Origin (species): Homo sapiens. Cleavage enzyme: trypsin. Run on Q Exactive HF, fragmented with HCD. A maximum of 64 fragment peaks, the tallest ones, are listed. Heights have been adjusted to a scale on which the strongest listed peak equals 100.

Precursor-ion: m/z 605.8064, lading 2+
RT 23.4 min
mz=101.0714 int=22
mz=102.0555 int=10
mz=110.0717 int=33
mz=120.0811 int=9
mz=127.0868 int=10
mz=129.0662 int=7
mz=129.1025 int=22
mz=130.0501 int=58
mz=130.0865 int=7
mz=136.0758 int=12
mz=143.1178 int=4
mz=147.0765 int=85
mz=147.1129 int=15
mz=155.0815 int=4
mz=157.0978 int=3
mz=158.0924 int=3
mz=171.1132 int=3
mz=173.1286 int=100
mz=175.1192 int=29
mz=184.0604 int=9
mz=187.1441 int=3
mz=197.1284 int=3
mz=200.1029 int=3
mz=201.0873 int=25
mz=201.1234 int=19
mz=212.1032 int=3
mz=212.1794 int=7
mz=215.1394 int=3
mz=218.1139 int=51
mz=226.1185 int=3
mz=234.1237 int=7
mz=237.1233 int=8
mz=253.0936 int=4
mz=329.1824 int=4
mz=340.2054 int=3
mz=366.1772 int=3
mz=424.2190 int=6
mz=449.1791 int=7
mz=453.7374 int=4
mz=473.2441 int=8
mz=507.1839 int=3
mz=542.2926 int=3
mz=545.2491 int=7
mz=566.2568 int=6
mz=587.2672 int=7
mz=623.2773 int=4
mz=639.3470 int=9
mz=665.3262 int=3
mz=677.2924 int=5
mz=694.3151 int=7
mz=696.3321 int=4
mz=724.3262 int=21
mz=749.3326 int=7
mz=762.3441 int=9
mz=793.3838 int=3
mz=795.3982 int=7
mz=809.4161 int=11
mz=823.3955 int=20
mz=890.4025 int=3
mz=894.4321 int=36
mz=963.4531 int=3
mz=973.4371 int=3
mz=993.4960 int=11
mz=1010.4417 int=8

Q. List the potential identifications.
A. SLQEEHVAVAQ
Estimated confidence: confident, 99%
Lower-ranked matches: n/a

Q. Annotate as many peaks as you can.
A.
147.0765  y1
218.1139  y2
201.1234  b2
329.1824  b3
587.2672  b5
724.3262  b6
823.3955  b7
894.4321  b8
993.4960  b9
129.0662  y1-H2O
130.0501  y1-NH3
200.1029  y2-H2O
201.0873  y2-NH3
173.1286  a2
696.3321  a6
795.3982  a7
143.1178  VA-CO internal
171.1132  VA internal
366.1772  EHV internal
101.0714  imm(Q)
102.0555  imm(E)
110.0717  imm(H)